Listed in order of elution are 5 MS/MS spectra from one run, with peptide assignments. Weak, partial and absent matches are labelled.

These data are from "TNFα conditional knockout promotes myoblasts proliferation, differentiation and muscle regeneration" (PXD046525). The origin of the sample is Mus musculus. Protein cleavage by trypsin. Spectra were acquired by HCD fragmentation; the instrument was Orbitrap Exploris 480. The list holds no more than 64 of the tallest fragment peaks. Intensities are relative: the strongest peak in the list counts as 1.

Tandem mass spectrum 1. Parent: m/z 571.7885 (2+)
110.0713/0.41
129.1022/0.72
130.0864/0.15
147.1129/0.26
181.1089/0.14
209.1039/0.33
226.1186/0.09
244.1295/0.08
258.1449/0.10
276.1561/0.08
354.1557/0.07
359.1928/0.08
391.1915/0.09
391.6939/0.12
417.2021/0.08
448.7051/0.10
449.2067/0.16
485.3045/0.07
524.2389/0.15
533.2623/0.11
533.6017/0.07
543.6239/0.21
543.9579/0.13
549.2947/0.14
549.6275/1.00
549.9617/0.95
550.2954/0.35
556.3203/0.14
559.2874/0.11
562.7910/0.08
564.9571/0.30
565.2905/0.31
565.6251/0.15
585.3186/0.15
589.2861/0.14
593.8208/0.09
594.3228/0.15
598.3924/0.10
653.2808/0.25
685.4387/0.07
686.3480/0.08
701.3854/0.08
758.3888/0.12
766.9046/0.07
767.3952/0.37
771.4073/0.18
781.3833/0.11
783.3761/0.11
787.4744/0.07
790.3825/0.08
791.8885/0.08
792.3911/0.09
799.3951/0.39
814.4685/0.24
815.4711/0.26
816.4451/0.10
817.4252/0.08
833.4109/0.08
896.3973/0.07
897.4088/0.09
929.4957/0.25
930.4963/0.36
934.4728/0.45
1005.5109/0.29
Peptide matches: {"HAYSQPGVQR": 0.75}
Precursor neutral mass: 1141.562 Da
Assigned peaks:
110.0713/0.41 [imm H]
129.1022/0.72 [?]
130.0864/0.15 [?]
147.1129/0.26 [?]
181.1089/0.14 [a2]
209.1039/0.33 [b2]
226.1186/0.09 [?]
244.1295/0.08 [?]
258.1449/0.10 [?]
276.1561/0.08 [?]
354.1557/0.07 [b3-H2O]
359.1928/0.08 [?]
391.1915/0.09 [?]
391.6939/0.12 [?]
417.2021/0.08 [?]
448.7051/0.10 [?]
449.2067/0.16 [?]
485.3045/0.07 [?]
524.2389/0.15 [?]
533.2623/0.11 [?]
533.6017/0.07 [?]
543.6239/0.21 [?]
543.9579/0.13 [?]
549.2947/0.14 [?]
549.6275/1.00 [?]
549.9617/0.95 [?]
550.2954/0.35 [?]
556.3203/0.14 [y5]
559.2874/0.11 [?]
562.7910/0.08 [?]
564.9571/0.30 [?]
565.2905/0.31 [?]
565.6251/0.15 [?]
585.3186/0.15 [?]
589.2861/0.14 [?]
593.8208/0.09 [?]
594.3228/0.15 [?]
598.3924/0.10 [?]
653.2808/0.25 [?]
685.4387/0.07 [?]
686.3480/0.08 [?]
701.3854/0.08 [?]
758.3888/0.12 [?]
766.9046/0.07 [?]
767.3952/0.37 [?]
771.4073/0.18 [y7]
781.3833/0.11 [?]
783.3761/0.11 [?]
787.4744/0.07 [?]
790.3825/0.08 [?]
791.8885/0.08 [?]
792.3911/0.09 [?]
799.3951/0.39 [?]
814.4685/0.24 [?]
815.4711/0.26 [?]
816.4451/0.10 [?]
817.4252/0.08 [?]
833.4109/0.08 [?]
896.3973/0.07 [?]
897.4088/0.09 [?]
929.4957/0.25 [?]
930.4963/0.36 [?]
934.4728/0.45 [y8]
1005.5109/0.29 [y9]

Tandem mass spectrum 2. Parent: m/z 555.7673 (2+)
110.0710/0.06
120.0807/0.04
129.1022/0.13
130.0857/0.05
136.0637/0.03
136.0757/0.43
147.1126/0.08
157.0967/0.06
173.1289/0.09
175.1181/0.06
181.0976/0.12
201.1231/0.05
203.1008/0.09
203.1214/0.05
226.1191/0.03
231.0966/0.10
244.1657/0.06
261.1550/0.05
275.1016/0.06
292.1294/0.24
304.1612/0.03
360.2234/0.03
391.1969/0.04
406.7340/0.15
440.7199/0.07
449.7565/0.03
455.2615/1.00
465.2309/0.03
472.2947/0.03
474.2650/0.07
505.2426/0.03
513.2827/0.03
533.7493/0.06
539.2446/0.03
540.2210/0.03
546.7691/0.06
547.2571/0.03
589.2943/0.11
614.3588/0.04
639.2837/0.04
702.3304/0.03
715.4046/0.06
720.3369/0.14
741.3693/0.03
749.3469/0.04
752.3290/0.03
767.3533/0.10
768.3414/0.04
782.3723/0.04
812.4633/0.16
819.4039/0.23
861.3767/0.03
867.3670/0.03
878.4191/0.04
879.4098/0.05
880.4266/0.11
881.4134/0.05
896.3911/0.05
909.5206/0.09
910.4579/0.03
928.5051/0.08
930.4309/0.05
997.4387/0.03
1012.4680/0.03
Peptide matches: {"YQVMN[Deamidated]NVNK": 0.95}
Precursor neutral mass: 1109.520 Da
Assigned peaks:
110.0710/0.06 [?]
120.0807/0.04 [?]
129.1022/0.13 [y1-H2O]
130.0857/0.05 [y1-NH3]
136.0637/0.03 [?]
136.0757/0.43 [imm Y]
147.1126/0.08 [y1]
157.0967/0.06 [?]
173.1289/0.09 [?]
175.1181/0.06 [?]
181.0976/0.12 [?]
201.1231/0.05 [?]
203.1008/0.09 [?]
203.1214/0.05 [?]
226.1191/0.03 [?]
231.0966/0.10 [?]
244.1657/0.06 [?]
261.1550/0.05 [y2]
275.1016/0.06 [b2-NH3]
292.1294/0.24 [b2]
304.1612/0.03 [?]
360.2234/0.03 [y3]
391.1969/0.04 [b3]
406.7340/0.15 [?]
440.7199/0.07 [?]
449.7565/0.03 [?]
455.2615/1.00 [?]
465.2309/0.03 [?]
472.2947/0.03 [?]
474.2650/0.07 [y4]
505.2426/0.03 [?]
513.2827/0.03 [?]
533.7493/0.06 [?]
539.2446/0.03 [?]
540.2210/0.03 [?]
546.7691/0.06 [?]
547.2571/0.03 [p-NH3²⁺]
589.2943/0.11 [y5]
614.3588/0.04 [?]
639.2837/0.04 [?]
702.3304/0.03 [?]
715.4046/0.06 [?]
720.3369/0.14 [y6]
741.3693/0.03 [?]
749.3469/0.04 [?]
752.3290/0.03 [?]
767.3533/0.10 [?]
768.3414/0.04 [?]
782.3723/0.04 [?]
812.4633/0.16 [?]
819.4039/0.23 [y7]
861.3767/0.03 [?]
867.3670/0.03 [?]
878.4191/0.04 [?]
879.4098/0.05 [?]
880.4266/0.11 [?]
881.4134/0.05 [?]
896.3911/0.05 [?]
909.5206/0.09 [?]
910.4579/0.03 [?]
928.5051/0.08 [?]
930.4309/0.05 [y8-NH3]
997.4387/0.03 [?]
1012.4680/0.03 [?]

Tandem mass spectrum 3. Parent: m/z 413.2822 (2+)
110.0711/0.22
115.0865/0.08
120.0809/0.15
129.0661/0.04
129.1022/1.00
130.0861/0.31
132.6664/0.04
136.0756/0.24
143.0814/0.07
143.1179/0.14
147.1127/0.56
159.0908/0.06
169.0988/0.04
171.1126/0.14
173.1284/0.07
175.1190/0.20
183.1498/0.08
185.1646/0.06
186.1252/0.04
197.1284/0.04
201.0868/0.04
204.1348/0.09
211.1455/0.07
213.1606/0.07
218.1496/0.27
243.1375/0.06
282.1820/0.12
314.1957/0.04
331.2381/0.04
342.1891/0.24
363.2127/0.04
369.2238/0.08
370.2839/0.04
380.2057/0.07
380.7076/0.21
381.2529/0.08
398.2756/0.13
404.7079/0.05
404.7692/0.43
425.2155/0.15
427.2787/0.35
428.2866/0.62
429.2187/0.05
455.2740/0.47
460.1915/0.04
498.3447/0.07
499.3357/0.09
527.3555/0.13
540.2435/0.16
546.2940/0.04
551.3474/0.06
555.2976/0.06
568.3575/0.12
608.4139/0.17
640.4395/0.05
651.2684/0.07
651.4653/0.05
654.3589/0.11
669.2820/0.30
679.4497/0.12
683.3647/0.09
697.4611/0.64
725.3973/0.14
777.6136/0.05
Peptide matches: {"KGIVPLAK": 0.99}
Precursor neutral mass: 824.550 Da
Termini: one end was not made by the enzyme
Assigned peaks:
110.0711/0.22 [?]
115.0865/0.08 [?]
120.0809/0.15 [?]
129.0661/0.04 [?]
129.1022/1.00 [y1-H2O]
130.0861/0.31 [y1-NH3]
132.6664/0.04 [?]
136.0756/0.24 [?]
143.0814/0.07 [?]
143.1179/0.14 [?]
147.1127/0.56 [y1]
159.0908/0.06 [?]
169.0988/0.04 [b2-NH3]
171.1126/0.14 [?]
173.1284/0.07 [?]
175.1190/0.20 [?]
183.1498/0.08 [?]
185.1646/0.06 [?]
186.1252/0.04 [b2]
197.1284/0.04 [?]
201.0868/0.04 [?]
204.1348/0.09 [?]
211.1455/0.07 [?]
213.1606/0.07 [?]
218.1496/0.27 [y2]
243.1375/0.06 [?]
282.1820/0.12 [b3-NH3]
314.1957/0.04 [?]
331.2381/0.04 [y3]
342.1891/0.24 [?]
363.2127/0.04 [?]
369.2238/0.08 [?]
370.2839/0.04 [a4]
380.2057/0.07 [?]
380.7076/0.21 [?]
381.2529/0.08 [b4-NH3]
398.2756/0.13 [b4]
404.7079/0.05 [?]
404.7692/0.43 [p-NH3²⁺]
425.2155/0.15 [?]
427.2787/0.35 [?]
428.2866/0.62 [y4]
429.2187/0.05 [?]
455.2740/0.47 [?]
460.1915/0.04 [?]
498.3447/0.07 [?]
499.3357/0.09 [?]
527.3555/0.13 [y5]
540.2435/0.16 [?]
546.2940/0.04 [?]
551.3474/0.06 [?]
555.2976/0.06 [?]
568.3575/0.12 [?]
608.4139/0.17 [b6]
640.4395/0.05 [y6]
651.2684/0.07 [?]
651.4653/0.05 [?]
654.3589/0.11 [?]
669.2820/0.30 [?]
679.4497/0.12 [b7]
683.3647/0.09 [?]
697.4611/0.64 [y7]
725.3973/0.14 [?]
777.6136/0.05 [?]

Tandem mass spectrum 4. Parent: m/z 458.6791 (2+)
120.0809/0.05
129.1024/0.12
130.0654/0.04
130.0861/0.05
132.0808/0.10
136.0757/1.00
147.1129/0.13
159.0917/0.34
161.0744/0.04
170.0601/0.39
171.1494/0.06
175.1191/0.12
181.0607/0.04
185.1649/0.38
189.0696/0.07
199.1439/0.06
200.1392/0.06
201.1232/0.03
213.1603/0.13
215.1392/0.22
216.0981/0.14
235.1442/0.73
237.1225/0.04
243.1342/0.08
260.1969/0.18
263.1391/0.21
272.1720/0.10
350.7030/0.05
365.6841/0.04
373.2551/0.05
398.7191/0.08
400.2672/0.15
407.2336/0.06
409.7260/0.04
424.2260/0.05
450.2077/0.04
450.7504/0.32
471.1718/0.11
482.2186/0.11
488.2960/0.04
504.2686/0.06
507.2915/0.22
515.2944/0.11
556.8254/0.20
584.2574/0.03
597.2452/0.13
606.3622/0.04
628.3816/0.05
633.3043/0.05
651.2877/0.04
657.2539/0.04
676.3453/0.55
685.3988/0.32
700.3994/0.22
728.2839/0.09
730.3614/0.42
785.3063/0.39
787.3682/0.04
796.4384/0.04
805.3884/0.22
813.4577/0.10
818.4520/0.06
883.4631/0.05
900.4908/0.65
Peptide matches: {"MGMDFC[Carbamidomethyl]R": 0.85}
Precursor neutral mass: 915.344 Da
Termini: one end was not made by the enzyme
Assigned peaks:
120.0809/0.05 [imm F]
129.1024/0.12 [?]
130.0654/0.04 [?]
130.0861/0.05 [?]
132.0808/0.10 [?]
136.0757/1.00 [?]
147.1129/0.13 [?]
159.0917/0.34 [?]
161.0744/0.04 [a2]
170.0601/0.39 [?]
171.1494/0.06 [?]
175.1191/0.12 [y1]
181.0607/0.04 [?]
185.1649/0.38 [?]
189.0696/0.07 [b2]
199.1439/0.06 [?]
200.1392/0.06 [?]
201.1232/0.03 [?]
213.1603/0.13 [?]
215.1392/0.22 [?]
216.0981/0.14 [?]
235.1442/0.73 [?]
237.1225/0.04 [?]
243.1342/0.08 [?]
260.1969/0.18 [?]
263.1391/0.21 [?]
272.1720/0.10 [?]
350.7030/0.05 [?]
365.6841/0.04 [?]
373.2551/0.05 [?]
398.7191/0.08 [?]
400.2672/0.15 [?]
407.2336/0.06 [?]
409.7260/0.04 [?]
424.2260/0.05 [?]
450.2077/0.04 [?]
450.7504/0.32 [?]
471.1718/0.11 [?]
482.2186/0.11 [y3]
488.2960/0.04 [?]
504.2686/0.06 [?]
507.2915/0.22 [?]
515.2944/0.11 [?]
556.8254/0.20 [?]
584.2574/0.03 [?]
597.2452/0.13 [y4]
606.3622/0.04 [?]
628.3816/0.05 [?]
633.3043/0.05 [?]
651.2877/0.04 [?]
657.2539/0.04 [?]
676.3453/0.55 [?]
685.3988/0.32 [?]
700.3994/0.22 [?]
728.2839/0.09 [y5]
730.3614/0.42 [?]
785.3063/0.39 [y6]
787.3682/0.04 [?]
796.4384/0.04 [?]
805.3884/0.22 [?]
813.4577/0.10 [?]
818.4520/0.06 [?]
883.4631/0.05 [?]
900.4908/0.65 [?]

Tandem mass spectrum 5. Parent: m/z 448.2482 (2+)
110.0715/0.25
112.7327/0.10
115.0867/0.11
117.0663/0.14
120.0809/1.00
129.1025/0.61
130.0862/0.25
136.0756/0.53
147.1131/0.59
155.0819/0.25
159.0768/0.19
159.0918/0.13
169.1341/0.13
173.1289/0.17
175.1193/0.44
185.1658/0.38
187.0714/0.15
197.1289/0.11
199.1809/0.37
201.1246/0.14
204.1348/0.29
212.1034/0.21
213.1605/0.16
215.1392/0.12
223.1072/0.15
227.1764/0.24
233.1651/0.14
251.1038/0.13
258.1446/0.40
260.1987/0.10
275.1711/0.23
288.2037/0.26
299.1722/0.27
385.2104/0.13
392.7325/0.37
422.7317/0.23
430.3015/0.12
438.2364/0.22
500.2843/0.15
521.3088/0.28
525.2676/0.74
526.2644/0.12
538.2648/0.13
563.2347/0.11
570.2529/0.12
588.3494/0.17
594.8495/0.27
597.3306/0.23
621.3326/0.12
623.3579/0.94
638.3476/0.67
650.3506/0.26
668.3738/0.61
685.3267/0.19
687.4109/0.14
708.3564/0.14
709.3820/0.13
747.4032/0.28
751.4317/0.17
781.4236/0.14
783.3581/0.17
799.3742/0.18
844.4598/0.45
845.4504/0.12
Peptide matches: {"SGLLSYAGK": 0.99}
Precursor neutral mass: 894.482 Da
Termini: one end was not made by the enzyme
Assigned peaks:
110.0715/0.25 [?]
112.7327/0.10 [?]
115.0867/0.11 [?]
117.0663/0.14 [a2]
120.0809/1.00 [?]
129.1025/0.61 [y1-H2O]
130.0862/0.25 [y1-NH3]
136.0756/0.53 [imm Y]
147.1131/0.59 [y1]
155.0819/0.25 [?]
159.0768/0.19 [?]
159.0918/0.13 [?]
169.1341/0.13 [?]
173.1289/0.17 [?]
175.1193/0.44 [?]
185.1658/0.38 [?]
187.0714/0.15 [?]
197.1289/0.11 [?]
199.1809/0.37 [?]
201.1246/0.14 [?]
204.1348/0.29 [y2]
212.1034/0.21 [?]
213.1605/0.16 [?]
215.1392/0.12 [?]
223.1072/0.15 [?]
227.1764/0.24 [?]
233.1651/0.14 [?]
251.1038/0.13 [?]
258.1446/0.40 [b3]
260.1987/0.10 [?]
275.1711/0.23 [y3]
288.2037/0.26 [?]
299.1722/0.27 [?]
385.2104/0.13 [?]
392.7325/0.37 [?]
422.7317/0.23 [?]
430.3015/0.12 [?]
438.2364/0.22 [y4]
500.2843/0.15 [?]
521.3088/0.28 [?]
525.2676/0.74 [y5]
526.2644/0.12 [?]
538.2648/0.13 [?]
563.2347/0.11 [?]
570.2529/0.12 [?]
588.3494/0.17 [?]
594.8495/0.27 [?]
597.3306/0.23 [?]
621.3326/0.12 [b6]
623.3579/0.94 [?]
638.3476/0.67 [y6]
650.3506/0.26 [?]
668.3738/0.61 [?]
685.3267/0.19 [?]
687.4109/0.14 [?]
708.3564/0.14 [?]
709.3820/0.13 [?]
747.4032/0.28 [?]
751.4317/0.17 [y7]
781.4236/0.14 [?]
783.3581/0.17 [?]
799.3742/0.18 [?]
844.4598/0.45 [?]
845.4504/0.12 [?]